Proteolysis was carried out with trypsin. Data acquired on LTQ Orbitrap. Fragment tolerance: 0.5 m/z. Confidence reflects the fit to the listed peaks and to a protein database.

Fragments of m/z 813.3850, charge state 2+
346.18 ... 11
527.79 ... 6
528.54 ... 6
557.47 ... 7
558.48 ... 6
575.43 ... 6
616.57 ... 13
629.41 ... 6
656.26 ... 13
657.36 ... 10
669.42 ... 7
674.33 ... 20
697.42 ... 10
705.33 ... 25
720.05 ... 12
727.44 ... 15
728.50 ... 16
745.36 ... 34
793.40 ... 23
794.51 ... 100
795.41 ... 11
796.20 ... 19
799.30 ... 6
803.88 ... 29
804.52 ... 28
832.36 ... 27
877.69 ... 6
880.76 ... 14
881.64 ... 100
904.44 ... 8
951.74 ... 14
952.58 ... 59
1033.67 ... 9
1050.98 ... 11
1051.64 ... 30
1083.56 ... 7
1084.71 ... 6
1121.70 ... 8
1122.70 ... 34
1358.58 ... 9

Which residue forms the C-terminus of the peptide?
Residue: arginine (R).

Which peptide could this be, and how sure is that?
C[+57.0215]GQSAAVASPGGSIDSR[+6.0201] (prob. 0.99)

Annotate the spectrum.
y7 = 697.42, y8 = 794.51, y9 = 881.64, y10 = 952.58, y11 = 1051.64, y12 = 1122.70, b3 = 346.18, b6 = 575.43, b7 = 674.33, b8 = 745.36, b9 = 832.36, b15 = 1358.58, y11-H2O = 1033.67, b6-H2O = 557.47, b7-H2O = 656.26, b8-H2O = 727.44, precursor-H2O++ = 804.52, y8 iso1 = 795.41

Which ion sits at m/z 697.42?
It is y7 at m/z 697.42: the last 7 residues (GGSIDSR), charge 1+.

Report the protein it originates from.
Filamin-A (Flna, Q8BTM8), residues 8 to 24.

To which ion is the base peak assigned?
The ion observed at m/z 881.64 is y9. It represents the last 9 residues (SPGGSIDSR), charge 1+.